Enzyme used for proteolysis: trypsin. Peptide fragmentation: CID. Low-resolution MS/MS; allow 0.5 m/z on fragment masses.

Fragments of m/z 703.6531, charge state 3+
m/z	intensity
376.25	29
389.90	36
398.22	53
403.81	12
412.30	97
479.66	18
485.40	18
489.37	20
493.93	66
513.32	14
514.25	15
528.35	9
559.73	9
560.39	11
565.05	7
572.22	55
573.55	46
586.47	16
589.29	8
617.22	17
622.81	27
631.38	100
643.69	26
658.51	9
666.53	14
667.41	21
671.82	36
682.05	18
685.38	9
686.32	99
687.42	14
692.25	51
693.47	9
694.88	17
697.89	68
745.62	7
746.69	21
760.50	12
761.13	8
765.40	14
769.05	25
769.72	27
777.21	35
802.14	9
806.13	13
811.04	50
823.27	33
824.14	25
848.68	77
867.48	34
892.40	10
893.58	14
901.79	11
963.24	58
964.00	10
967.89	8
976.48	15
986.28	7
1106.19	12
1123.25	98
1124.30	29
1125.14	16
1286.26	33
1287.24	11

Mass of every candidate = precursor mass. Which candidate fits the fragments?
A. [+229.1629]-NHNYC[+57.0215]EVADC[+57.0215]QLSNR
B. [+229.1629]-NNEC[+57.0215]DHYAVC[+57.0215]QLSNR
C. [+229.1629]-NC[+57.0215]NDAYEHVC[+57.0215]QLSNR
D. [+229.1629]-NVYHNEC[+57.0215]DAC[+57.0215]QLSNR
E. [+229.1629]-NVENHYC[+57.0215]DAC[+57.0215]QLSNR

E, which is [+229.1629]-NVENHYC[+57.0215]DAC[+57.0215]QLSNR. A count of matched b and y ions gives 12 for A, 10 for B, 10 for C, 16 for D and 23 for E.

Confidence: 0.99
Ions assigned:
* 376.25 = y3 +SNR
* 489.37 = y4 +L
* 617.22 = y5 +Q
* 777.21 = y6 +C[+57.0215]
* 963.24 = y8 +DA
* 1123.25 = y9 +C[+57.0215]
* 1286.26 = y10 +Y
* 643.69 = y10²⁺
* 769.72 = y12²⁺ +NH
* 513.32 = y12³⁺
* 589.29 = y14³⁺ +VE
* 572.22 = b3 +[+229.1629]-NVE
* 686.32 = b4 +N
* 823.27 = b5 +H
* 412.30 = b5²⁺
* 986.28 = b6 +Y
* 493.93 = b6²⁺
* 573.55 = b7²⁺ +C[+57.0215]
* 631.38 = b8²⁺ +D
* 666.53 = b9²⁺ +A
* 746.69 = b10²⁺ +C[+57.0215]
* 811.04 = b11²⁺ +Q
* 867.48 = b12²⁺ +L
* 967.89 = b14²⁺ +SN
* 901.79 = b13-H2O²⁺
* 697.89 = p-H2O³⁺
* 687.42 = b4 iso1
* 1124.30 = y9 iso1
* 1287.24 = y10 iso1